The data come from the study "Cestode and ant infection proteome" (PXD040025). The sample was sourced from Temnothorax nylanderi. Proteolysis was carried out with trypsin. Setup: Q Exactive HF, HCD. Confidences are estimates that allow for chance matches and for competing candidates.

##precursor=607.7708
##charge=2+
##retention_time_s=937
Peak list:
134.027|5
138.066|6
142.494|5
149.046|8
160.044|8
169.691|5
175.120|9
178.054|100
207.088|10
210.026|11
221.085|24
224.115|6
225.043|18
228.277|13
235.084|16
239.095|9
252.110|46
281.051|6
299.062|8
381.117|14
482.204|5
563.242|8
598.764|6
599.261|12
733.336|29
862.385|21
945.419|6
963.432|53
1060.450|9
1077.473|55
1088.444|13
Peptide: HNTEGINC[Carbamidomethyl]NR - almost certain
PTMs: carbamidomethylation on C8
Error: +1.0 ppm
Share of listed intensity explained: 52%
Bonds covered: 6 of 9
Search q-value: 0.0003
Observed mass: 1213.527 Da
Order not fixed by the main ion series: G5-I6, N7-N9
Assignments:
1077.473: y(9)
963.432: y(8)
252.110: b(2)
733.336: y(6)
862.385: y(7)
235.084: b(2)-NH3
599.261: precursor-NH3++
1060.450: y(9)-NH3
175.120: y(1)
563.242: y(4)
945.419: y(8)-H2O
598.764: precursor-H2O++
224.115: a(2)
482.204: b(4)